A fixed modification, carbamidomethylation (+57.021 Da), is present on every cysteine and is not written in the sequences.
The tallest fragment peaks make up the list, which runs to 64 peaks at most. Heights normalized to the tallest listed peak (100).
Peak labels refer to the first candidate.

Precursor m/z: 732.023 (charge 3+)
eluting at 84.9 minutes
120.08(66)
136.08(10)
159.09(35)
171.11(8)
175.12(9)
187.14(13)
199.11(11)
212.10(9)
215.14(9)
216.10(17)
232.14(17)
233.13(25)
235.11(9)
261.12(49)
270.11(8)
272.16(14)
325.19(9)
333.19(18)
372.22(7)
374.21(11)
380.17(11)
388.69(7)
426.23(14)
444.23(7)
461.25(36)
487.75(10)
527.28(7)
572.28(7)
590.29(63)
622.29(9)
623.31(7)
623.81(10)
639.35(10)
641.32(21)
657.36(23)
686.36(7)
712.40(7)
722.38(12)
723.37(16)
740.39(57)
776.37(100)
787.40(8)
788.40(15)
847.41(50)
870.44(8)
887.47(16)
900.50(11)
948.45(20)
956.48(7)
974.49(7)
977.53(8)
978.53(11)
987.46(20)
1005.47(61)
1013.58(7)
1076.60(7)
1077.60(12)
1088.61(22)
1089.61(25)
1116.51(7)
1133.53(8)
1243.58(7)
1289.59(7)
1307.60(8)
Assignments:
120.08 imm F
159.09 imm W
171.11 a2
175.12 y1
187.14 internal LT-CO
199.11 b2
212.10 internal PN
215.14 internal LT
216.10 internal TN
232.14 y2
235.11 internal FS
325.19 internal PNL
333.19 y3
380.17 y6-NH3++
388.69 y6++
426.23 b4
461.25 y4
527.28 b5
572.28 y5-H2O
590.29 y5
623.31 b6-H2O
639.35 internal PNLTNV
641.32 b6
712.40 a7
722.38 b7-H2O
723.37 b7-NH3
740.39 b7
776.37 y6
847.41 y7
870.44 b8-NH3
887.47 b8
948.45 y8
956.48 b9-H2O
974.49 b9
987.46 y9-H2O
1005.47 y9
1116.51 y10-NH3
1133.53 y10
1289.59 y12-H2O
1307.60 y12
Candidate sequences:
1. TPNLTNVFSSQGTAWEQTGR (0.99)
Share of listed intensity explained: 72%; Bond coverage: 17 of 19; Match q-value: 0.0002; Protein: Uncharacterized protein (A0A0F7SK35); Taxon: Phaffia rhodozyma; Precursor neutral mass: 2193.047 Da; Residues the ladder does not order: T1-P2, N3-L4

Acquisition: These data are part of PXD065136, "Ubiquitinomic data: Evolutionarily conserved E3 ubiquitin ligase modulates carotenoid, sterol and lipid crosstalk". Taxon: Phaffia rhodozyma. Sample details: strain: CBS 6938; material: cells; time: 12 h culture; extract: K-ε-GG ubiquitin remnant peptide enrichment. Digest: trypsin. Measured on Q Exactive HF-X (HCD).